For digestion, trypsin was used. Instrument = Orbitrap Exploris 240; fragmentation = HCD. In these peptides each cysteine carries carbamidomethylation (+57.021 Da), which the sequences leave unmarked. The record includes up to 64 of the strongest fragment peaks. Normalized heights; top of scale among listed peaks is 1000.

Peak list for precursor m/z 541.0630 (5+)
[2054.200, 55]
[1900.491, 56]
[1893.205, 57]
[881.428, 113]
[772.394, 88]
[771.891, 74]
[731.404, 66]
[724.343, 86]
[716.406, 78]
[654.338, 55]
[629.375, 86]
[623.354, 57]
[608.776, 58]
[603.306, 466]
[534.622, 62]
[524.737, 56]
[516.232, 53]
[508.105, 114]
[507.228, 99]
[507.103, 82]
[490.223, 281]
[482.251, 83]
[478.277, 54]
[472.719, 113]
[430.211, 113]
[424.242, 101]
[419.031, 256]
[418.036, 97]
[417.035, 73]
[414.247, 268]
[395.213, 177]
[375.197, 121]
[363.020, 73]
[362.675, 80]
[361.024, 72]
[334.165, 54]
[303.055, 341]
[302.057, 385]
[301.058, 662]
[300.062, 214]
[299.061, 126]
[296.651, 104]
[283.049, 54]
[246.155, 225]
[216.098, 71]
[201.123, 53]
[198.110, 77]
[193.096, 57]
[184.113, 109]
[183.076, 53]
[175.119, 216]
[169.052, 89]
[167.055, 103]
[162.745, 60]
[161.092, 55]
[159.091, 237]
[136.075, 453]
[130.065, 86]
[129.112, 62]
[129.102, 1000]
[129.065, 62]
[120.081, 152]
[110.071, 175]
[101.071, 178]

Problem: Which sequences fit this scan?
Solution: RTHSQGGYGSQGYKYNWKLDEAR
How sure: very high
Other possibilities: n/a

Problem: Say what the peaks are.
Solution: 175.119 y1, 246.155 y2, 375.197 y3, 490.223 y4, 603.306 y5, 731.404 y6, 771.891 y12²⁺, 395.213 b3, 198.110 b3²⁺, 482.251 b4, 334.165 b6²⁺, 724.343 b7, 362.675 b7²⁺, 472.719 b9²⁺, 516.232 b10²⁺, 608.776 b12²⁺, 296.651 b5-H2O²⁺, 507.228 b10-H2O²⁺, 129.112 a1, 101.071 immonium Q, 110.071 immonium H, 136.075 immonium Y, 159.091 immonium W, 772.394 y12²⁺+i

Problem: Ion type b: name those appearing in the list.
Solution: b3, b4, b6, b7, b9, b10 and b12.

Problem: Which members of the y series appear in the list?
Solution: y1, y2, y3, y4, y5, y6 and y12.

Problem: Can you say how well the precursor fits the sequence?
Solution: Using the theoretical m/z of 541.0631, one obtains an error of -0.3 ppm.